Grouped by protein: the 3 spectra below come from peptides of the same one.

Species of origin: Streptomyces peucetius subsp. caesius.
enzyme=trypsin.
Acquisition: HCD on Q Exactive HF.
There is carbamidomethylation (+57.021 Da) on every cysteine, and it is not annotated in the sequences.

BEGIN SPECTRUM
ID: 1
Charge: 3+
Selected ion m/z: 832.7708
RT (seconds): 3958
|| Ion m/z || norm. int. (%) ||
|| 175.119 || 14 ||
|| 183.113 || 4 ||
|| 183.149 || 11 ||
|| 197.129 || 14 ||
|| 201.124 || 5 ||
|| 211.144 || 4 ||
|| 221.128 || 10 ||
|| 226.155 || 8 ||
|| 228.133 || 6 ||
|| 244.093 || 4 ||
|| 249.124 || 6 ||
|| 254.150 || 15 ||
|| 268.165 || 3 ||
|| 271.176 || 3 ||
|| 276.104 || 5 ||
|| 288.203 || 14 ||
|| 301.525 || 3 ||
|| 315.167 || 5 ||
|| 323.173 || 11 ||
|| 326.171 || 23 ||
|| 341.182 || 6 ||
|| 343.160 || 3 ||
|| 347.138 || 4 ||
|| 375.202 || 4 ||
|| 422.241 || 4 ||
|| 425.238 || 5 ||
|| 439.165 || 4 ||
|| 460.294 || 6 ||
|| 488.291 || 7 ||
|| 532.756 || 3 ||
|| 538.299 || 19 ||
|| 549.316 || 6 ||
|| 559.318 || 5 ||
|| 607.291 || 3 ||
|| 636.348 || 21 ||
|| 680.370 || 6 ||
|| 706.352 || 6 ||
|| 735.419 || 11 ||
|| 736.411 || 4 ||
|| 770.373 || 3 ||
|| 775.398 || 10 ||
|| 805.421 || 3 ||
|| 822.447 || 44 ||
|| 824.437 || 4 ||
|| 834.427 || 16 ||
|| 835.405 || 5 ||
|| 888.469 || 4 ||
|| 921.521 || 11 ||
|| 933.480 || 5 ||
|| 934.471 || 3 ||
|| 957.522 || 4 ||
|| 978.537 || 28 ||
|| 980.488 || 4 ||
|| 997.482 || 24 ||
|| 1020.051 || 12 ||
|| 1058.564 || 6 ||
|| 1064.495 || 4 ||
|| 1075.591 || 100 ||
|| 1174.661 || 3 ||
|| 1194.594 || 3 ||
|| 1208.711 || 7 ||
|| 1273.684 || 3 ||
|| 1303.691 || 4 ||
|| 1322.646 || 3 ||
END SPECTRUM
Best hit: AGVFLAM[Oxidation]QYPVEVPGVSVSNFLR
Match probability: 0.99
Lower-ranked matches: none
Peak annotations: 175.119 y1, 197.129 int. PV, 228.133 b3, 254.150 int. VPG, 271.176 y2-17, 276.104 int. M[Oxidation]Q, 288.203 y2, 326.171 int. PVE, 341.182 int. PGVS, 347.138 int. AM[Oxidation]Q, 375.202 b4, 425.238 int. PVEV, 439.165 int. M[Oxidation]QY, 460.294 a5, 488.291 b5, 538.299 y10^2, 549.316 y4, 559.318 b6, 636.348 y5, 706.352 b7, 735.419 y6, 805.421 y7-17, 822.447 y7, 834.427 b8, 921.521 y8, 933.480 b9-64, 978.537 y9, 997.482 b9, 1058.564 y10-17, 1075.591 y10, 1174.661 y11, 1303.691 y12, 1322.646 b12

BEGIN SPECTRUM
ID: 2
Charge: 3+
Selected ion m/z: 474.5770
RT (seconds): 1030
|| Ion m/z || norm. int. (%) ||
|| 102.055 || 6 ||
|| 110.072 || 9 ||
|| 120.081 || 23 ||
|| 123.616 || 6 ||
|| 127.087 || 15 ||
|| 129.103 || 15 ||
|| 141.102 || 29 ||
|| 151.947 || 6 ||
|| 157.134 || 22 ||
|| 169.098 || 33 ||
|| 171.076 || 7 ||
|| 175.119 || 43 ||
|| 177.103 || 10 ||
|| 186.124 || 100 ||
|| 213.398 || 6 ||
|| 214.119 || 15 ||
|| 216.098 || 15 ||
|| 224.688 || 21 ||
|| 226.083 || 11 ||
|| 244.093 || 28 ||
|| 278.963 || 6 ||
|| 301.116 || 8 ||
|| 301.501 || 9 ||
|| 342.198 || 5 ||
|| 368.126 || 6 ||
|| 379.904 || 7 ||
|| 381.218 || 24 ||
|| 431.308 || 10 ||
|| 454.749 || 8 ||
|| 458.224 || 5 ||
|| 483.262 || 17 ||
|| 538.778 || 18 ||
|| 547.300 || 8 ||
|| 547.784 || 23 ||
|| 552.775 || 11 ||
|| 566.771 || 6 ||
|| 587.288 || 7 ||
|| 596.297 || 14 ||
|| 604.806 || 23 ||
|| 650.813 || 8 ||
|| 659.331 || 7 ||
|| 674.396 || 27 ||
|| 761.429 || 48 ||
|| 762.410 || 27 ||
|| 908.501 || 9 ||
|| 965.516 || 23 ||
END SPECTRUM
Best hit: NVNEGFSGGEKKR
Match probability: 0.99
Lower-ranked matches: none
Peak annotations: 102.055 imm. E, 120.081 imm. F, 175.119 y1, 186.124 a2, 214.119 b2, 216.098 int. NE-28, 226.083 int. NE-18, 244.093 int. NE, 301.116 int. NEG, 381.218 y7^2, 431.308 y3, 454.749 y8^2, 483.262 y9^2, 538.778 y10-18^2, 547.784 y10^2, 596.297 y11-17^2, 604.806 y11^2, 674.396 y6, 761.429 y7, 908.501 y8, 965.516 y9

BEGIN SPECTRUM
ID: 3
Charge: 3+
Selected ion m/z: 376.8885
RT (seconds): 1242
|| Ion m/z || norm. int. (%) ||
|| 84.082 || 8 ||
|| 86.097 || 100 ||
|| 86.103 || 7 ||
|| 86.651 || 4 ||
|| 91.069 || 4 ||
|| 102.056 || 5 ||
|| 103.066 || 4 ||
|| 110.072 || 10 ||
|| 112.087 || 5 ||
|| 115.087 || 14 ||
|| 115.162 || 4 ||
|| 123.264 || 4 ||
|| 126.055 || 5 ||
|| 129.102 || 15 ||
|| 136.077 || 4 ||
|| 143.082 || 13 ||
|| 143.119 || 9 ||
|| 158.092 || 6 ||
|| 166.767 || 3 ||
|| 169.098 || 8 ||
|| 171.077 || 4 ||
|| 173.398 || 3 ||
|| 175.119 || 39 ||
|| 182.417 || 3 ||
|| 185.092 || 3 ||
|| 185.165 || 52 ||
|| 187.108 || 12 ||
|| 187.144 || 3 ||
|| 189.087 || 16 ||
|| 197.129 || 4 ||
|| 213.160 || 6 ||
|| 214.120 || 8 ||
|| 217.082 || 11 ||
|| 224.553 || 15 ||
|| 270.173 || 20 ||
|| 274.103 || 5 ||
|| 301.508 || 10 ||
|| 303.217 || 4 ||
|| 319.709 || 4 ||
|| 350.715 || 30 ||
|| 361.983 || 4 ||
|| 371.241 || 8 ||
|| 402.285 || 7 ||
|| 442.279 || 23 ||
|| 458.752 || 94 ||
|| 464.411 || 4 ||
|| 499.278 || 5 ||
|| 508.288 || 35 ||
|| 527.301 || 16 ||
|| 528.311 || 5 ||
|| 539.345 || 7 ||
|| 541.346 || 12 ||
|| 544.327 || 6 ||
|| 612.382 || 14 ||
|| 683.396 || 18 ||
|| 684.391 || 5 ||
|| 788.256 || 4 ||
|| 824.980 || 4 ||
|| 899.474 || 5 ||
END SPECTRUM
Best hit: IVSEGVNRVR
Match probability: 0.98
Lower-ranked matches: none
Peak annotations: 86.097 imm. L/I, 102.056 imm. E, 112.087 imm. R-17, 158.092 y1-17, 169.098 int. VS-18, 175.119 y1, 185.165 a2, 187.108 int. VS, 189.087 int. SE-28, 213.160 b2, 217.082 int. SE, 274.103 int. SEG, 350.715 y6^2, 458.752 y8^2, 499.278 y9-18^2, 508.288 y9^2, 527.301 y4-17, 544.327 y4, 683.396 y6-17, 899.474 y8-17
Looks chimeric with: AAAVPGLR/2 at m/z 377.73, with 143.082 b2, 214.120 b3, 442.279 y4, 541.346 y5, 612.382 y6

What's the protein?
Fe-S cluster assembly ATPase SufC (sufC, A0ABY6I3L4).

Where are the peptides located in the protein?
AGVFLAMQYPVEVPGVSVSNFLR (84-106), NVNEGFSGGEKKR (143-155), IVSEGVNRVR (185-194).

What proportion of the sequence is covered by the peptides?
46 of 254 residues (18%).